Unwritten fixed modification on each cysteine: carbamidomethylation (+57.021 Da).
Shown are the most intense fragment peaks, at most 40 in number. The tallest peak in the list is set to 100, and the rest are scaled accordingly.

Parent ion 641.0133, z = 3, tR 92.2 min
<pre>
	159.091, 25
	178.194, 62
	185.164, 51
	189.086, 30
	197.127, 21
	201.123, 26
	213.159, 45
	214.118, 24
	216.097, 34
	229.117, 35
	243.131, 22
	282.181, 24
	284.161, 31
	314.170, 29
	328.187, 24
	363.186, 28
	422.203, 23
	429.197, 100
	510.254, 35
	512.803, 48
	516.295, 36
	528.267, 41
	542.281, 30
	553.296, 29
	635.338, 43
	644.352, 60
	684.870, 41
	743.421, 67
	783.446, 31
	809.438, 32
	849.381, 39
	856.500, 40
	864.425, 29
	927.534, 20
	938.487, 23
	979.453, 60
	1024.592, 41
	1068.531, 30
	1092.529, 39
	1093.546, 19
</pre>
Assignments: 783.446 = y7 | 635.338 = y11^2 | 684.870 = y12^2 | 553.296 = b5 | 422.203 = b4-H2O | 197.127 = a2
What it could be:
  [-17.0265]-QLTNLVNVCLGSHINKK	tentative, 60%
  none of these	tentative, 40%
Precursor neutral mass: 1920.018 Da

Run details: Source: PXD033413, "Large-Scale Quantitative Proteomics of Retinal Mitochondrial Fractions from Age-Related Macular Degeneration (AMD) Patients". The sample was prepared from Homo sapiens. Experimental condition: material: retinal pigment epithelium, organelle-enriched fraction; clinical group: early AMD (Minnesota Grading System stage 2). Peptides were produced with trypsin as the protease. Run on Orbitrap Fusion Lumos.